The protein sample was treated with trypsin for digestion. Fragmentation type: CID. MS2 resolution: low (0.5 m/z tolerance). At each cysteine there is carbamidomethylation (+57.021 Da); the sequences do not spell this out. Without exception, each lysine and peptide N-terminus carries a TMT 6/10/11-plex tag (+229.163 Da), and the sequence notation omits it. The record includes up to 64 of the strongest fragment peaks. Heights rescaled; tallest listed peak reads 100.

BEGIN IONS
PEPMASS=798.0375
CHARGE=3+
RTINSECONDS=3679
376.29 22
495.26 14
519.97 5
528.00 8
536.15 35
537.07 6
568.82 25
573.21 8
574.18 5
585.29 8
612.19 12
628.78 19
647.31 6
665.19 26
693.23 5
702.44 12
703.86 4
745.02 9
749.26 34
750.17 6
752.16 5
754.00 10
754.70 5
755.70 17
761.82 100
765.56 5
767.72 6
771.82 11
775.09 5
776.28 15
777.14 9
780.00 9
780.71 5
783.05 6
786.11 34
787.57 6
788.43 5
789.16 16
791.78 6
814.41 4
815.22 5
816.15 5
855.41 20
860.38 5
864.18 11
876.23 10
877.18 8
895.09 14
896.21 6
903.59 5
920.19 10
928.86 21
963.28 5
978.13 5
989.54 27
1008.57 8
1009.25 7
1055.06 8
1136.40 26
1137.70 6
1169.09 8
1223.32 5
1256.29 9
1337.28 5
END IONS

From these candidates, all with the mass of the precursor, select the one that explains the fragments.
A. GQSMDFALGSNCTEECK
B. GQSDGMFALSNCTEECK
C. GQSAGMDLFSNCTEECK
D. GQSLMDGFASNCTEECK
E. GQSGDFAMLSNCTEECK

It's C: GQSAGMDLFSNCTEECK. b and y ions with a match: 15 for A, 15 for B, 19 for C, 14 for D and 16 for E.

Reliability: near certain
Peak identities: [(536.15, "y2"), (749.26, "b12 2+"), (989.54, "y15 2+ or b8"), (1136.40, "b9"), (665.19, "y3"), (568.82, "b9 2+"), (376.29, "y1"), (928.86, "b15 2+"), (855.41, "b14-H2O 2+"), (628.78, "y8 2+"), (776.28, "y4-H2O"), (495.26, "b8 2+"), (895.09, "y5"), (612.19, "b10 2+ or b5-H2O"), (702.44, "y9 2+"), (864.18, "b14 2+"), (876.23, "b7"), (777.14, "y4-H2O isotope"), (1256.29, "y8"), (585.29, "y7 2+"), (573.21, "b4"), (537.07, "y2 isotope"), (896.21, "y5 isotope"), (816.15, "y11 2+"), (1223.32, "b10")]